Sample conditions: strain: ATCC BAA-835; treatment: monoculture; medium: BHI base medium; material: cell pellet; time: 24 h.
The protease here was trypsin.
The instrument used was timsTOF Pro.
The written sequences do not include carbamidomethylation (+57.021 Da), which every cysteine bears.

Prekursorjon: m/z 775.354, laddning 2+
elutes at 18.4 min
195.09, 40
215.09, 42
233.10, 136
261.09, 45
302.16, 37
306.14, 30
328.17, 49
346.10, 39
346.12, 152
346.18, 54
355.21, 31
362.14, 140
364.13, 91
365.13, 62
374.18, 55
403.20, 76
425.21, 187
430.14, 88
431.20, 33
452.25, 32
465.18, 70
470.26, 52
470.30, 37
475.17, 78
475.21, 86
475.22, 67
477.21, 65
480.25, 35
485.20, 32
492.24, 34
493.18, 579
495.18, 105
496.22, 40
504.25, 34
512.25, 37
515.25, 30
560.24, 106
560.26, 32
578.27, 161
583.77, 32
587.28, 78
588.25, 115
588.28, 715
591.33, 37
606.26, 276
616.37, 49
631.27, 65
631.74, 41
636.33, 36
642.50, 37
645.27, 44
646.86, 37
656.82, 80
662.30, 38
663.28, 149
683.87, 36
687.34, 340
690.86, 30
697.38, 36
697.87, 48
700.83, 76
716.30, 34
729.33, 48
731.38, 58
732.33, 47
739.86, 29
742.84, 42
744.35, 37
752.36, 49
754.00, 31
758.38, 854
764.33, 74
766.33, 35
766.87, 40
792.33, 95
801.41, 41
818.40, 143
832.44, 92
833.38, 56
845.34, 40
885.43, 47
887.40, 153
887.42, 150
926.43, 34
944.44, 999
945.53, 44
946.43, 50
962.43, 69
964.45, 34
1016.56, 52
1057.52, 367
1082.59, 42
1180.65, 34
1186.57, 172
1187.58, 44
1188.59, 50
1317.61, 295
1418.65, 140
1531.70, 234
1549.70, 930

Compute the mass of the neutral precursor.
In daltons, 1548.693, from (m/z − 1.00728) × 2.

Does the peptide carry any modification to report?
No, none.

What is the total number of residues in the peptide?
It has 13 residues.

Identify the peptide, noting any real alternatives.
MTMELGEAVYYSR
Match probability: 0.99

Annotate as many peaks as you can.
[(215.09, "b2-H2O"), (233.10, "b2"), (261.09, "int. ME"), (346.12, "b3-H2O"), (362.14, "int. TME"), (364.13, "b3"), (425.21, "y3"), (431.20, "int. MELG"), (465.18, "a4"), (475.17, "b4-H2O"), (493.18, "b4"), (578.27, "a5"), (588.25, "b5-H2O"), (588.28, "y4"), (606.26, "b5"), (645.27, "b6-H2O"), (663.28, "b6"), (687.34, "y5"), (700.83, "y12-H2O²⁺"), (758.38, "y6"), (764.33, "a7"), (792.33, "b7"), (845.34, "b8-H2O"), (887.42, "y7"), (926.43, "y8-H2O"), (944.44, "y8"), (962.43, "b9"), (1057.52, "y9"), (1186.57, "y10"), (1317.61, "y11"), (1418.65, "y12"), (1549.70, "parent")]